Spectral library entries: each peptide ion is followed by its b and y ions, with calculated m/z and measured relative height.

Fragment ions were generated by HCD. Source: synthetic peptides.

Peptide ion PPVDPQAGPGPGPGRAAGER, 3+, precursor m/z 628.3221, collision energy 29
175.12 (int. 4) = y(1)
195.11 (int. 1) = b(2)
294.18 (int. 3) = b(3)
409.21 (int. 33) = b(4)
503.26 (int. 1) = y(5)
561.29 (int. 3) = y(12)++
589.80 (int. 6) = y(13)++
625.32 (int. 6) = y(14)++
634.32 (int. 1) = b(6)
689.35 (int. 2) = y(15)++
690.85 (int. 1) = b(15)++
705.36 (int. 1) = b(7)
737.88 (int. 100) = y(16)++
762.38 (int. 2) = b(8)
795.39 (int. 13) = y(17)++
844.93 (int. 8) = y(18)++
854.92 (int. 4) = b(19)++
893.45 (int. 16) = y(19)++
916.45 (int. 1) = b(10)

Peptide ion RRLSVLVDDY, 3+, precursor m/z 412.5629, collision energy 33
157.11 (int. 2) = b(2)++
182.08 (int. 66) = y(1)
257.17 (int. 11) = b(4)++
297.11 (int. 8) = y(2)
306.70 (int. 25) = b(5)++
363.24 (int. 93) = b(6)++
412.78 (int. 34) = b(7)++
426.29 (int. 3) = b(3)
470.29 (int. 100) = b(8)++
527.80 (int. 90) = b(9)++
612.39 (int. 12) = b(5)
725.48 (int. 15) = b(6)

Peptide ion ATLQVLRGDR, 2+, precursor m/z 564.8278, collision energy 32
173.09 (int. 18) = b(2)
175.12 (int. 100) = y(1)
286.18 (int. 3) = b(3)
290.15 (int. 2) = y(2)
308.68 (int. 2) = y(5)++
347.17 (int. 16) = y(3)
358.21 (int. 3) = y(6)++
414.23 (int. 13) = b(4)
422.24 (int. 8) = y(7)++
478.79 (int. 17) = y(8)++
503.27 (int. 2) = y(4)
513.30 (int. 7) = b(5)
529.31 (int. 10) = y(9)++
616.35 (int. 3) = y(5)
626.39 (int. 2) = b(6)
715.42 (int. 4) = y(6)
782.49 (int. 10) = b(7)
839.51 (int. 1) = b(8)
843.48 (int. 3) = y(7)
954.54 (int. 81) = b(9)
956.56 (int. 1) = y(8)

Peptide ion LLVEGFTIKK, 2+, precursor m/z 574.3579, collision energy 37
147.11 (int. 11) = y(1)
227.18 (int. 100) = b(2)
275.21 (int. 37) = y(2)
326.24 (int. 6) = b(3)
347.22 (int. 1) = y(6)++
388.29 (int. 15) = y(3)
411.74 (int. 2) = y(7)++
455.29 (int. 1) = b(4)
461.27 (int. 7) = y(8)++
489.34 (int. 14) = y(4)
517.82 (int. 3) = y(9)++
636.41 (int. 5) = y(5)
693.43 (int. 39) = y(6)
760.42 (int. 1) = b(7)
822.47 (int. 46) = y(7)
921.54 (int. 53) = y(8)
1034.62 (int. 8) = y(9)

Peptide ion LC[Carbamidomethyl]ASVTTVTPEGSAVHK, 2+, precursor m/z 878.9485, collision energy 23
274.12 (int. 13) = b(2)
284.17 (int. 12) = y(2)
345.16 (int. 9) = b(3)
432.19 (int. 13) = b(4)
531.26 (int. 15) = b(5)
632.31 (int. 9) = b(6)
733.35 (int. 4) = b(7)
742.39 (int. 19) = y(15)++
805.90 (int. 8) = b(16)++
824.43 (int. 60) = y(8)
832.42 (int. 13) = b(8)
925.47 (int. 100) = y(9)
933.47 (int. 8) = b(9)
1024.54 (int. 23) = y(10)
1125.59 (int. 28) = y(11)
1226.64 (int. 67) = y(12)
1325.71 (int. 5) = y(13)
1412.74 (int. 5) = y(14)
1483.78 (int. 5) = y(15)

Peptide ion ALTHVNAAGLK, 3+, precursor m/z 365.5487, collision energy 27
147.11 (int. 20) = y(1)
159.11 (int. 1) = y(3)++
185.13 (int. 13) = b(2)
260.20 (int. 5) = y(2)
317.22 (int. 13) = y(3)
318.68 (int. 2) = b(6)++
336.71 (int. 2) = y(7)++
388.26 (int. 11) = y(4)
405.24 (int. 76) = y(8)++
455.76 (int. 100) = y(9)++
459.29 (int. 7) = y(5)
512.30 (int. 31) = y(10)++
522.30 (int. 2) = b(5)
573.34 (int. 22) = y(6)
636.35 (int. 4) = b(6)
672.40 (int. 44) = y(7)
707.38 (int. 4) = b(7)
809.46 (int. 6) = y(8)

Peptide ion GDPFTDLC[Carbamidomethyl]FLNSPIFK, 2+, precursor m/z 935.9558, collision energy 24
147.11 (int. 8) = y(1)
173.06 (int. 1) = b(2)
270.11 (int. 12) = b(3)
294.18 (int. 13) = y(2)
407.27 (int. 1) = y(3)
417.18 (int. 9) = b(4)
504.32 (int. 28) = y(4)
518.22 (int. 18) = b(5)
591.35 (int. 18) = y(5)
619.83 (int. 1) = y(10)++
633.25 (int. 6) = b(6)
705.39 (int. 23) = y(6)
727.87 (int. 2) = y(12)++
746.34 (int. 23) = b(7)
801.41 (int. 1) = y(13)++
818.48 (int. 17) = y(7)
849.93 (int. 100) = y(14)++
906.37 (int. 11) = b(8)
907.45 (int. 1) = y(15)++
965.55 (int. 23) = y(8)
1053.43 (int. 6) = b(9)
1125.58 (int. 40) = y(9)
1166.52 (int. 7) = b(10)
1238.66 (int. 16) = y(10)
1280.56 (int. 3) = b(11)
1353.69 (int. 23) = y(11)
1367.59 (int. 5) = b(12)
1454.73 (int. 23) = y(12)
1577.73 (int. 1) = b(14)
1601.80 (int. 4) = y(13)
1698.86 (int. 1) = y(14)
1724.80 (int. 1) = b(15)

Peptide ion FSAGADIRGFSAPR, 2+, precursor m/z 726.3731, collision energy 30
175.12 (int. 8) = y(1)
235.11 (int. 3) = b(2)
272.17 (int. 5) = y(2)
343.21 (int. 2) = y(3)
363.17 (int. 1) = b(4)
395.72 (int. 2) = y(7)++
452.26 (int. 100) = y(8)++
509.78 (int. 2) = y(9)++
549.23 (int. 2) = b(6)
573.80 (int. 2) = y(11)++
577.31 (int. 1) = y(5)
634.33 (int. 10) = y(6)
652.84 (int. 2) = y(13)++
818.42 (int. 3) = b(8)
875.44 (int. 1) = b(9)
1180.57 (int. 9) = b(12)
1277.63 (int. 3) = b(13)

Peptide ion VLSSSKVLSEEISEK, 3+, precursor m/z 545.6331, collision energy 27
147.11 (int. 2) = y(1)
213.16 (int. 14) = b(2)
276.16 (int. 1) = y(2)
300.19 (int. 1) = b(3)
363.19 (int. 4) = y(3)
411.20 (int. 1) = y(7)++
476.27 (int. 2) = y(4)
581.32 (int. 2) = y(10)++
602.35 (int. 4) = b(6)
605.31 (int. 2) = y(5)
624.84 (int. 5) = y(11)++
668.35 (int. 7) = y(12)++
701.42 (int. 2) = b(7)
711.87 (int. 100) = y(13)++
734.36 (int. 2) = y(6)
768.41 (int. 20) = y(14)++
814.50 (int. 1) = b(8)
821.39 (int. 8) = y(7)
934.47 (int. 7) = y(8)
1033.54 (int. 6) = y(9)
1161.64 (int. 1) = y(10)
1248.67 (int. 1) = y(11)

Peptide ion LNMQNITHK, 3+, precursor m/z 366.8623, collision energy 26
142.59 (int. 1) = y(2)++
147.11 (int. 23) = y(1)
193.11 (int. 3) = y(3)++
228.13 (int. 61) = b(2)
249.66 (int. 3) = y(4)++
284.17 (int. 46) = y(2)
306.68 (int. 4) = y(5)++
359.17 (int. 16) = b(3)
370.71 (int. 11) = y(6)++
385.22 (int. 100) = y(3)
436.23 (int. 50) = y(7)++
487.23 (int. 8) = b(4)
493.25 (int. 35) = y(8)++
498.30 (int. 33) = y(4)
601.28 (int. 10) = b(5)
612.35 (int. 74) = y(5)
740.40 (int. 53) = y(6)
871.45 (int. 4) = y(7)

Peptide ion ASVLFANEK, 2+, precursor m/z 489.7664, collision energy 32
147.11 (int. 4) = y(1)
159.08 (int. 17) = b(2)
258.14 (int. 22) = b(3)
276.16 (int. 8) = y(2)
304.66 (int. 1) = y(5)++
361.20 (int. 3) = y(6)++
371.23 (int. 3) = b(4)
390.20 (int. 21) = y(3)
410.73 (int. 1) = y(7)++
461.24 (int. 37) = y(4)
518.30 (int. 1) = b(5)
608.30 (int. 100) = y(5)
703.38 (int. 2) = b(7)
721.39 (int. 84) = y(6)
820.46 (int. 20) = y(7)
907.49 (int. 7) = y(8)